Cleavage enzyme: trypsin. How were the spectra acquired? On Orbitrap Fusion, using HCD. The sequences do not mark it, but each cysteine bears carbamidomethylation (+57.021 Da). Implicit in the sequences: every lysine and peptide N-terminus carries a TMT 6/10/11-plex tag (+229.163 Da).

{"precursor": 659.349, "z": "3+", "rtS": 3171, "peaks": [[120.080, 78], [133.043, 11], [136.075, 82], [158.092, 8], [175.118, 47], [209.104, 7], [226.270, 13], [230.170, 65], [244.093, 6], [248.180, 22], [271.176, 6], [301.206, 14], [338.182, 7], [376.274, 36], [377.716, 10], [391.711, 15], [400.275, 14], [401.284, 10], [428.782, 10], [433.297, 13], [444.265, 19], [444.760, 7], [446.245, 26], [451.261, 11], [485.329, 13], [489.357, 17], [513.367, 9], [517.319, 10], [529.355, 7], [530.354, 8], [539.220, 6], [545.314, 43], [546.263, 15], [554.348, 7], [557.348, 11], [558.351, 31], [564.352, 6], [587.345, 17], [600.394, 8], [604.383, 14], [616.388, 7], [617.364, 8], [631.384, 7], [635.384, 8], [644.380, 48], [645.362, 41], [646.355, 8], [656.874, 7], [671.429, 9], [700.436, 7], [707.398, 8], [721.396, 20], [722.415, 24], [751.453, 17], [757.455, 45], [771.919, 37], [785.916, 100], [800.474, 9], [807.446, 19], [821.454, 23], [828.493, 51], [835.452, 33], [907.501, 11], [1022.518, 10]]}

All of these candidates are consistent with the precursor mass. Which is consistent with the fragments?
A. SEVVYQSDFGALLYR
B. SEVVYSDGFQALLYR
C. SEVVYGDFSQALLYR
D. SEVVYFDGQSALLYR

Candidate D.

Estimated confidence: 99%
Fragment annotation: y1 at 175.118, y2 at 338.182, y3 at 451.261, y4 at 564.352, y5 at 635.384, y6 at 722.415, y8 at 907.501, y9 at 1022.518, b2 at 446.245, b3 at 545.314, b4 at 644.380, b5 at 807.446, y1-NH3 at 158.092, a3 at 517.319, a4 at 616.388, imm F at 120.080, imm Y at 136.075, intact tag at 230.170